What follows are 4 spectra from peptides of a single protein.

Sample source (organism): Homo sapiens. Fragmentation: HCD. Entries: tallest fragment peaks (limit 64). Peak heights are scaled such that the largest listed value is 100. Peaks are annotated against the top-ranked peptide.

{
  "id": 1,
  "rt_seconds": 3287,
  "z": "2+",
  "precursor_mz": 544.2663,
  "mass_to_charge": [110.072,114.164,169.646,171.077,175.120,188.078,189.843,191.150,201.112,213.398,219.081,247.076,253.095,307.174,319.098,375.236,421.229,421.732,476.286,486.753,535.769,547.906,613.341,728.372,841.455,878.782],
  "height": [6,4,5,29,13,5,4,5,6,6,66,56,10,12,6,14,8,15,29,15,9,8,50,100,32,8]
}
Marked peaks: imm. H at 110.072, y1+ at 175.120, a2+ at 219.081, b2+ at 247.076, int. DH at 253.095, y5++ at 307.174, y3+ at 375.236, y7++ at 421.229, y4+ at 476.286, y8++ at 486.753, y5+ at 613.341, y6+ at 728.372, y7+ at 841.455
Top candidate: DMIDHTSIR, probability 99%

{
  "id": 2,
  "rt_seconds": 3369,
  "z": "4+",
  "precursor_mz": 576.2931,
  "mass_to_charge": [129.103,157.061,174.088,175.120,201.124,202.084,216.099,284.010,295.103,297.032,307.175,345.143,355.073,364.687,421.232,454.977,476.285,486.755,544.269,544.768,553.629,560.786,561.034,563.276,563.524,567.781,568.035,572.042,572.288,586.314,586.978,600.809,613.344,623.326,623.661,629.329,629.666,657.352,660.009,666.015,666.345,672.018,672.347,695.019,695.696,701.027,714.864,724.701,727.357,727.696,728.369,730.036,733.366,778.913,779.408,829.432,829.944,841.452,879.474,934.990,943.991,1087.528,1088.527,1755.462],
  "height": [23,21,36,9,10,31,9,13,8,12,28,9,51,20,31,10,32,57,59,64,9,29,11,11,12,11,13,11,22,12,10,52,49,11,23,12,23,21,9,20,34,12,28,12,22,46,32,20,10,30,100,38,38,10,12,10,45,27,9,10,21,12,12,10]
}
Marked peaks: a2+ at 174.088, y1+ at 175.120, int. VT at 201.124, b2+ at 202.084, int. SQ at 216.099, y5++ at 307.175, int. SQE at 345.143, y6++ at 364.687, y7++ at 421.232, y4+ at 476.285, y8++ at 486.755, y9++ at 544.269, y9++ isotope at 544.768, prec-NH3++++ at 572.042, prec-NH3++++ isotope at 572.288, y15+++ at 586.314, y10++ at 600.809, y5+ at 613.344, y16+++ at 629.329, y16+++ isotope at 629.666, y11++ at 657.352, y17+++ at 672.018, y17+++ isotope at 672.347, y18+++ at 701.027, y12++ at 714.864, y6+ at 728.369, y19+++ at 730.036, y13++ at 778.913, y13++ isotope at 779.408, y14++ at 829.432, y7+ at 841.452, y16-NH3++ at 934.990, y9+ at 1087.528, y9+ isotope at 1088.527
Top candidate: NSSQEVTKDLLDMIDHTSIR, probability 99%

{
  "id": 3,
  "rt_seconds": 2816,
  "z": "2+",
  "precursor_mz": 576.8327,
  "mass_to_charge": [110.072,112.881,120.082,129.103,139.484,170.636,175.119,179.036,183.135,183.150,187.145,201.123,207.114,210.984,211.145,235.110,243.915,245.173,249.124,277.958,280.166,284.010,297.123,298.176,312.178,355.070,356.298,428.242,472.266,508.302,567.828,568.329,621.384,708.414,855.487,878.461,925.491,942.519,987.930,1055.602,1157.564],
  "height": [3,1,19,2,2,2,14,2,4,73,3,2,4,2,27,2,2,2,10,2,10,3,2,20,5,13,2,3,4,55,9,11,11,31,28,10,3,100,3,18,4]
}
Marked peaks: imm. H at 110.072, imm. F at 120.082, y1+ at 175.119, a2+ at 183.150, int. LS at 201.123, int. SF-CO at 207.114, b2+ at 211.145, int. SF at 235.110, b3-H2O+ at 280.166, b3+ at 298.176, y2+ at 312.178, y7++ at 428.242, y4+ at 508.302, prec-H2O++ at 567.828, prec-H2O++ isotope at 568.329, y5+ at 621.384, y6+ at 708.414, y7+ at 855.487, y8-NH3+ at 925.491, y8+ at 942.519, y9+ at 1055.602
Top candidate: PLSFSLPVHR, probability 99%

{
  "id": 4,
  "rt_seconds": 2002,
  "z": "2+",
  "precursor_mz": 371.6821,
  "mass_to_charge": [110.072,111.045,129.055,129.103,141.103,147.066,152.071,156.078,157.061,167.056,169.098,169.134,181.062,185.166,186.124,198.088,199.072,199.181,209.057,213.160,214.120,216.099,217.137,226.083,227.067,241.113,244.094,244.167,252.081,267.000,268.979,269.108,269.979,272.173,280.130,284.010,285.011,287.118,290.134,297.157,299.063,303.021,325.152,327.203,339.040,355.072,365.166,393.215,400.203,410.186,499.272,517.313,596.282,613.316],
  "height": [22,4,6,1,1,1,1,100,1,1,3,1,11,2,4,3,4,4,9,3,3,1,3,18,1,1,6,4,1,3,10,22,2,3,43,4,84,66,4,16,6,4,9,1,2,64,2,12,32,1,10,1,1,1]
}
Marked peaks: imm. H at 110.072, y1+ at 156.078, int. VL-CO at 185.166, int. NV-CO at 186.124, int. VL at 213.160, int. NV at 214.120, a2+ at 216.099, b2-H2O+ at 226.083, b2-NH3+ at 227.067, b2+ at 244.094, y2-H2O+ at 269.108, y2+ at 287.118, b3-H2O+ at 325.152, int. NVL at 327.203, y3+ at 400.203, y4+ at 499.272, y5+ at 613.316
Top candidate: ENVLMH, probability 99%

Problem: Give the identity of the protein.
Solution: Uncharacterized protein C3orf62 (C3orf62, Q6ZUJ4).

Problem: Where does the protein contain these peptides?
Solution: PLSFSLPVHR (53-62), ENVLMH (118-123), NSSQEVTKDLLDMIDHTSIR (166-185), DMIDHTSIR (177-185).

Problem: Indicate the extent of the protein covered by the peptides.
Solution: The sequence coverage is 36 of 267 residues, equal to 13%.